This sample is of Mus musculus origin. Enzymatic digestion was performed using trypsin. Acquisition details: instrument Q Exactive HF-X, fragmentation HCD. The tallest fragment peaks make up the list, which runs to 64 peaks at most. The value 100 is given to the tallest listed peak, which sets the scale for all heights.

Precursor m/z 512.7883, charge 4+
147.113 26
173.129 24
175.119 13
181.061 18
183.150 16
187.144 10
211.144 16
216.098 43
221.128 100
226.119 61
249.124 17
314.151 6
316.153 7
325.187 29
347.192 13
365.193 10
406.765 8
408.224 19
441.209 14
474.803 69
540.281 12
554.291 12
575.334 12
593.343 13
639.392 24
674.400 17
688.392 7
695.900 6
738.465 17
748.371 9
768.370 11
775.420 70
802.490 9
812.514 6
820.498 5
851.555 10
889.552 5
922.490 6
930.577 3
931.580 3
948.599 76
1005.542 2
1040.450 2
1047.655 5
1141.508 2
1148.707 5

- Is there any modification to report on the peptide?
  No modification to report.

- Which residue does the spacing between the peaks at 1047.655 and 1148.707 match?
  A difference of 101.052 is observed; it matches threonine (T), residue mass 101.048.

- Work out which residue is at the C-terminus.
  Lysine, i.e. K.

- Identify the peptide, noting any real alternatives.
  SQPQVTQMTVPLVHQVKK
Confidence: 99%

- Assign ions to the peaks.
  y8 948.599
y8²⁺ 474.803
b2 216.098
internal-PQV 325.187
y1 147.113
y5 639.392
internal-PLVHQV 674.400
y6 738.465
b4 441.209
b5 540.281
internal-PQVTQ 554.291
internal-PLVHQ 575.334
y7 851.555
internal-VHQ 365.193
y12-NH3²⁺ 695.900
y10 1148.707
y9 1047.655
y8-NH3 931.580
Probable second peptide in the scan: TFSEVLAEK, charge 2, m/z 512.27; its peaks: b2 249.124, y3 347.192, y6 688.392, y7 775.420, y8 922.490